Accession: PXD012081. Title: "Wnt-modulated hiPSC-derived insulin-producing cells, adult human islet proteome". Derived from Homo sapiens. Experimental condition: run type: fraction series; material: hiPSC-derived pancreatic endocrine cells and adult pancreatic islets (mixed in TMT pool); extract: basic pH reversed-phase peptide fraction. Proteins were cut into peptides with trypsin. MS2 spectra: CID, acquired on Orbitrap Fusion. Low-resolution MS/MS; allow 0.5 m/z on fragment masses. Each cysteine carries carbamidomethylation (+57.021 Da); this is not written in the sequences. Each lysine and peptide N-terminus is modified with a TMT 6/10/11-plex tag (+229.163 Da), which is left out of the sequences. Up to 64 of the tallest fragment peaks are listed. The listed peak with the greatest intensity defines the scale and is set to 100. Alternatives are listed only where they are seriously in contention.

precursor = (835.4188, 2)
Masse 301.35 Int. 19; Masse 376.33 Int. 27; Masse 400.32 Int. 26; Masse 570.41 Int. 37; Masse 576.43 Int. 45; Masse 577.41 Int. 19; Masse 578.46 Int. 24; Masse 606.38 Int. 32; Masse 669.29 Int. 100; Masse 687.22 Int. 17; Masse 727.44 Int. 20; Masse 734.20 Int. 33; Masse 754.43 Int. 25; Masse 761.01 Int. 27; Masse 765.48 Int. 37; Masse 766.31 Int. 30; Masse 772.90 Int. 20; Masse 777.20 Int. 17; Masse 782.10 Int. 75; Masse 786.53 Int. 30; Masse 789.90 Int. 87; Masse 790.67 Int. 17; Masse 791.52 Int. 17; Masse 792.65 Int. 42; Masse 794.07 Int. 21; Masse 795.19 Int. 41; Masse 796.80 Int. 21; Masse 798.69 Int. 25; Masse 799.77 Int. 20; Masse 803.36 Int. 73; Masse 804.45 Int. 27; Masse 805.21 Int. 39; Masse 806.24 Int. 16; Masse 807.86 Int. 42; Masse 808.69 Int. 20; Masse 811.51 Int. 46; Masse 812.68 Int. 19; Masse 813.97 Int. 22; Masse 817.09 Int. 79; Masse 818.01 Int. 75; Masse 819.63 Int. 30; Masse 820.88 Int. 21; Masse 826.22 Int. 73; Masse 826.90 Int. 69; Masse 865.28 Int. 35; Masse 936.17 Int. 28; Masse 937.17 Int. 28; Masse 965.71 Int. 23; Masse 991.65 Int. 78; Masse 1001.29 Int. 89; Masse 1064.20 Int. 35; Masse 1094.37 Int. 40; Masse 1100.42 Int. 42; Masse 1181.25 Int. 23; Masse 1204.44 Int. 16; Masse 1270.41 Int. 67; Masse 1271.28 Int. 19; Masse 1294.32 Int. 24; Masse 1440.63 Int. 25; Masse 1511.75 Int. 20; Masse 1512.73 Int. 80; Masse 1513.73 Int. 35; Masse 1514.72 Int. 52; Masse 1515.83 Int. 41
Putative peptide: SCEQACESLK (99%)
Calculated monoisotopic mass: 1668.8217 Da
Intensity explained: 20%
Cleavages seen: 6 of 9
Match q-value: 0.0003
Protein match: Probable helicase with zinc finger domain (HELZ, P42694)
Protein's organism: Homo sapiens
Observed mass: 1668.823 Da
Order not fixed by the main ion series: S1-E3, C6-E7
Peak identities:
* 376.33 = y1+
* 576.43 = y3+
* 577.41 = y3+ M+1
* 606.38 = b3+
* 687.22 = y4-H2O+
* 734.20 = b4+
* 805.21 = b5+
* 806.24 = b5+ M+1
* 826.22 = prec-H2O++
* 865.28 = y5+
* 936.17 = y6+
* 1064.20 = y7+
* 1094.37 = b7+
* 1181.25 = b8+
* 1294.32 = b9+